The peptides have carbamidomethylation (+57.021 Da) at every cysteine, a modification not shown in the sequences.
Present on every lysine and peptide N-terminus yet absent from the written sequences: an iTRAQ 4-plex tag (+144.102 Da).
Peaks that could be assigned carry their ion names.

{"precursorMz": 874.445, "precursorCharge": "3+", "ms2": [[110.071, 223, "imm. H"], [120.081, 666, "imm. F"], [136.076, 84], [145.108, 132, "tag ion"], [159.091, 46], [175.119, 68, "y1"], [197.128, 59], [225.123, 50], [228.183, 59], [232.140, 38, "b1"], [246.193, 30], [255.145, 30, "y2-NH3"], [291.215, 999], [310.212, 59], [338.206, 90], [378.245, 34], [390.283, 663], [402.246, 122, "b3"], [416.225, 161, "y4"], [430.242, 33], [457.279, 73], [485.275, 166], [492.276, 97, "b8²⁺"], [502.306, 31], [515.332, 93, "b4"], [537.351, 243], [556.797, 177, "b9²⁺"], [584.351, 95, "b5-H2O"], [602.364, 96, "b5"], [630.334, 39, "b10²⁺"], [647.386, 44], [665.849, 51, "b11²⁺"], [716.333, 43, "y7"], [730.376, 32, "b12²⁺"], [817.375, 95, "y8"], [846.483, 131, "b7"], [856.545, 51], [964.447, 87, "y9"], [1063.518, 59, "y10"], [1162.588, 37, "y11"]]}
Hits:
1. SLGISPFHEFAEVVFTANDSGPR (prob. 99%)
Elemental formula: C116[13C]3H177N30[15N]O36; Calculated mass: 2620.3044 Da; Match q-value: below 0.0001; Protein match: Transthyretin (TTR, O46375); Location: 101-123; Taxon: Bos taurus; Residues the ladder does not order: L2-G3, P6-F7, A17-D19, S20-P22

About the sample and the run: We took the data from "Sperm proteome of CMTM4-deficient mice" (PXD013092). The sample was prepared from Mus musculus. Peptides were generated by digestion with trypsin. Instrument of acquisition: Q Exactive.